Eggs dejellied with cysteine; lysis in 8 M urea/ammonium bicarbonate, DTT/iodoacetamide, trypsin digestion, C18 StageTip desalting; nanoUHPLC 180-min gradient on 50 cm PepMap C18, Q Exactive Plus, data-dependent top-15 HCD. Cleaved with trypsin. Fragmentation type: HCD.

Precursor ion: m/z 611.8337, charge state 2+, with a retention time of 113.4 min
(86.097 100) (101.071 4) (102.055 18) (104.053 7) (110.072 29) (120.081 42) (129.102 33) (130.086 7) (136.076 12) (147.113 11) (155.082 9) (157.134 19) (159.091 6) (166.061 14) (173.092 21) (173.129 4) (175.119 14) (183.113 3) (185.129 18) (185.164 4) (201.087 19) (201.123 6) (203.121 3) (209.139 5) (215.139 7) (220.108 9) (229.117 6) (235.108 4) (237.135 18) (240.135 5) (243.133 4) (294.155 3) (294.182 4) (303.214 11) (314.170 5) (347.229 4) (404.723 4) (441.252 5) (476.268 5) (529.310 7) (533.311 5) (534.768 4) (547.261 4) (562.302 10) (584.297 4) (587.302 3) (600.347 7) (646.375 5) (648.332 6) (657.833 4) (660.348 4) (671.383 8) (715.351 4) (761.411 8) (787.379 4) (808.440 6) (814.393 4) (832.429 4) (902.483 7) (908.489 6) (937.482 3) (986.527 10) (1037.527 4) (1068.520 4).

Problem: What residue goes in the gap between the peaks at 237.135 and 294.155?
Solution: Spacing 57.020 -> glycine (G), residue mass 57.021.

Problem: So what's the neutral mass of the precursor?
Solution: The calculation (m/z − 1.00728) × 2 returns 1221.653 Da.

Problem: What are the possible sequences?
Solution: VHGFLLDFFK
Confidence in the match: 90%

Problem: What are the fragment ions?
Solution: y_1 at 147.113, y_2 at 294.182, y_3 at 441.252, y_8 at 986.527, y_9 2+ at 562.302, b_2 at 237.135, b_3 at 294.155, y_1-H2O at 129.102, y_1-NH3 at 130.086, a_2 at 209.139, L/I immonium at 86.097, H immonium at 110.072, F immonium at 120.081
Likely co-fragmented peptide: LAEFIDWSLK [z=2] - b_2 at 185.129, b_3 at 314.170, y_3 at 347.229, y_4 at 533.311, y_5 at 648.332, y_7 at 908.489, y_8 at 1037.527